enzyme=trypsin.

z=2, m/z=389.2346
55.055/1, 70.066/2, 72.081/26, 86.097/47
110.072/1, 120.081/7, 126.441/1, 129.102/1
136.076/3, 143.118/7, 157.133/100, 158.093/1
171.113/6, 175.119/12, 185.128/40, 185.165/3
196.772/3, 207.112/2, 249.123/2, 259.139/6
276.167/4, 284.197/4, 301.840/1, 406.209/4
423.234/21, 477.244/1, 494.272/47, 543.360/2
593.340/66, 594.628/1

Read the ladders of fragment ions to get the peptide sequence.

The precursor has m/z 389.2346 and charge 2+, which gives a neutral mass of 776.455 Da.

Series: y; read from: C-terminus; start: water plus a proton (19.018):
y1 175.119: +156.101 = R
y2 276.167: +101.048 = T
y3 423.234: +147.067 = F
y4 494.272: +71.038 = A
y5 593.340: +99.068 = V
Last y ion to whole peptide (MH+): 184.12 = a gap, perhaps A + L/I

Start at 1.007 (a proton) and follow the b series from the N-terminus:
b2 185.128: +184.121 = a gap, perhaps A + L/I
b3 284.197: +99.069 = V

So far the sequence reads <gap 184.121>VAFTR, with masses in place of the unread parts.

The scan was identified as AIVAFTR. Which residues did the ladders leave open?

184.121 Da is AI, whose residues add up to 184.121.
Calculated mass 776.454 Da; observed 776.455 Da.

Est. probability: 0.99
What each peak is:
- immonium V, 72.08
- immonium L/I, 86.10
- immonium F, 120.08
- internal VA-CO, 143.12
- a2, 157.13
- y1-NH3, 158.09
- internal VA, 171.11
- y1, 175.12
- b2, 185.13
- internal FT, 249.12
- y2-NH3, 259.14
- y2, 276.17
- b3, 284.20
- y3-NH3, 406.21
- y3, 423.23
- y4-NH3, 477.24
- y4, 494.27
- y5, 593.34